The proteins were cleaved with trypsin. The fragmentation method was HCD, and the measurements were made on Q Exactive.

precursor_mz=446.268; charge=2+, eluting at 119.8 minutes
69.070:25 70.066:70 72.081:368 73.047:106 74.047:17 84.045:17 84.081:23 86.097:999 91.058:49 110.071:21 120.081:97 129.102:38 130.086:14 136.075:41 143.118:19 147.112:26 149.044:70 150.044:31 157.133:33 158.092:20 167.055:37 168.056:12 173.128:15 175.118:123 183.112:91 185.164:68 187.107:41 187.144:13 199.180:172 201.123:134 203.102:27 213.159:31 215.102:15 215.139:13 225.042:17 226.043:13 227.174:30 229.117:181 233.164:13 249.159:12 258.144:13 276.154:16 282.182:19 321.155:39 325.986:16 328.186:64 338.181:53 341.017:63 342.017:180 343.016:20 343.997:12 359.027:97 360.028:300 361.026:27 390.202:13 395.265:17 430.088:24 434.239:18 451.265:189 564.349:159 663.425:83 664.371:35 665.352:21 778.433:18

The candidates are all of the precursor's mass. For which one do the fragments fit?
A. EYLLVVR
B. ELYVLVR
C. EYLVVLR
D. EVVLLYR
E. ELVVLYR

Candidate D: EVVLLYR. Matched b and y ions by option: 1 for A, 1 for B, 1 for C, 6 for D and 3 for E.

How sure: 0.99
Peak labels:
72.081  immonium V
84.045  immonium E-H2O
86.097  immonium L/I
136.075  immonium Y
158.092  y1-NH3
175.118  y1
185.164  internal VL-CO
199.180  internal LL-CO
201.123  a2
213.159  internal VL
227.174  internal LL
229.117  b2
321.155  y2-NH3
328.186  b3
338.181  y2
434.239  y3-NH3
451.265  y3
564.349  y4